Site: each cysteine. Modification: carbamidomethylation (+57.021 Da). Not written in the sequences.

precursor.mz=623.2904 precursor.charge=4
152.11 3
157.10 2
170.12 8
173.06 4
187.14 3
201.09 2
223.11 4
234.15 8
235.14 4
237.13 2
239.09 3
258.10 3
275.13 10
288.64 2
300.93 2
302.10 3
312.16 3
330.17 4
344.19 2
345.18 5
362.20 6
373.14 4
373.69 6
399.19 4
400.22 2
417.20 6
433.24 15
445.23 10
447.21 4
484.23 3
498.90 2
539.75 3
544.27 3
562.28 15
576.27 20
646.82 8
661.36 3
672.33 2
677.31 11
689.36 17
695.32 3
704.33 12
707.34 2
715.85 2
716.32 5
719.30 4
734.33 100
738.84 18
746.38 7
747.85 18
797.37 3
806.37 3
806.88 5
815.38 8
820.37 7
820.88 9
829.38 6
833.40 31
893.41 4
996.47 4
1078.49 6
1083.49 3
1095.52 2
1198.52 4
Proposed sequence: HHGIMIGM[+15.9949]GQK[+86.0368]DSYVGDEAQSK
Estimated probability: 90%
Modifications: oxidation on M8 and hydroxyisobutyrylation on K11
Monoisotopic mass: 2489.1315 Da
Intensity explained: 87%
Backbone bonds with an ion: 17 of 21
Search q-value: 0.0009
Observed mass: 2489.132 Da
Fragment assignments:
152.11 3 <?>
157.10 2 <internal-VG>
170.12 8 <?>
173.06 4 <internal-GD>
187.14 3 <?>
201.09 2 <internal-EA>
223.11 4 <?>
234.15 8 <y(2)>
235.14 4 <?>
237.13 2 <?>
239.09 3 <?>
258.10 3 <?>
275.13 10 <b(2)>
288.64 2 <b(5) 2+>
300.93 2 <?>
302.10 3 <internal-GDE>
312.16 3 <?>
330.17 4 <internal-K[+86.0368]D>
344.19 2 <y(3)-H2O>
345.18 5 <b(6) 2+>
362.20 6 <y(3)>
373.14 4 <internal-GDEA>
373.69 6 <b(7) 2+>
399.19 4 <?>
400.22 2 <internal-GQK[+86.0368]>
417.20 6 <y(8) 2+>
433.24 15 <y(4)>
445.23 10 <b(4)>
447.21 4 <b(8) 2+>
484.23 3 <?>
498.90 2 <b(13) 3+>
539.75 3 <b(10) 2+>
544.27 3 <y(5)-H2O>
562.28 15 <y(5)>
576.27 20 <b(5)>
646.82 8 <b(11) 2+>
661.36 3 <a(6)>
672.33 2 <?>
677.31 11 <y(6)>
689.36 17 <b(6)>
695.32 3 <b(12)-H2O 2+>
704.33 12 <b(12) 2+>
707.34 2 <?>
715.85 2 <?>
716.32 5 <y(7)-H2O>
719.30 4 <?>
734.33 100 <y(7)>
738.84 18 <b(13)-H2O 2+>
746.38 7 <b(7)>
747.85 18 <b(13) 2+>
797.37 3 <?>
806.37 3 <?>
806.88 5 <?>
815.38 8 <y(8)-H2O>
820.37 7 <b(14)-H2O 2+>
820.88 9 <b(14)-H2O 2+ M+1>
829.38 6 <b(14) 2+>
833.40 31 <y(8)>
893.41 4 <b(8)>
996.47 4 <y(9)>
1078.49 6 <b(10)>
1083.49 3 <y(10)>
1095.52 2 <?>
1198.52 4 <y(11)>

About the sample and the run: The sample: organism: Botrytis cinerea; strain: B05.10; material: mycelium; genotype: wild type; medium: YEPD; extract: anti-lactyllysine enriched tryptic peptides. Enzyme used for proteolysis: trypsin. How were the spectra acquired? On Q Exactive HF, using HCD.